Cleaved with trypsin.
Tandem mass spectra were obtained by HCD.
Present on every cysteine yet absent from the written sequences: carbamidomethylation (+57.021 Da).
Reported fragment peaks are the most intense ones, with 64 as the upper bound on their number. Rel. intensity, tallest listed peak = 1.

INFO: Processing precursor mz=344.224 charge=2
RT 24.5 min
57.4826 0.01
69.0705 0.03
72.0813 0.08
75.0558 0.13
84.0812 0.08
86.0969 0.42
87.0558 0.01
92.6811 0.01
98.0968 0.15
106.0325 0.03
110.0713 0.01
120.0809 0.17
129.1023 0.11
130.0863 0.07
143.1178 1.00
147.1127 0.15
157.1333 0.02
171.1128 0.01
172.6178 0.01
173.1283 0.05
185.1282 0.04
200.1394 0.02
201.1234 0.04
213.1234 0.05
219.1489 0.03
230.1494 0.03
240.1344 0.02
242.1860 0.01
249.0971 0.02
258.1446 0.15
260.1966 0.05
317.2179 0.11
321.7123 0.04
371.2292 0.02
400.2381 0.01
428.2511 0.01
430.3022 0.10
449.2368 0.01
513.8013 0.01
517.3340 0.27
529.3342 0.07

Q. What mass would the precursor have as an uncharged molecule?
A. It comes to 686.433 Da, via (m/z − 1.00728) × 2.

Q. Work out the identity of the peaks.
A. 147.1127 y1+, 260.1966 y2+, 317.2179 y3+, 430.3022 y4+, 517.3340 y5+, 171.1128 b2+, 258.1446 b3+, 371.2292 b4+, 428.2511 b5+, 129.1023 y1-H2O+, 130.0863 y1-NH3+, 242.1860 y2-H2O+, 240.1344 b3-H2O+, 143.1178 a2+, 230.1494 a3+, 173.1283 SL-CO internal, 201.1234 SL internal, 72.0813 imm. V, 84.0812 imm. K-NH3, 86.0969 imm. L/I

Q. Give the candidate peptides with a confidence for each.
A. AVSLGLK
Confidence: 0.90
Alternative assignments: LGSVALK [0.05]
The evidence is split between these peptides.

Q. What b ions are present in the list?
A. b2, b3, b4 and b5.

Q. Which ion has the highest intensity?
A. The m/z 143.1178 peak is a2+, meaning the first 2 residues (AV), charge 1+, minus CO.

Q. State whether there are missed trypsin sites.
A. No missed cleavages.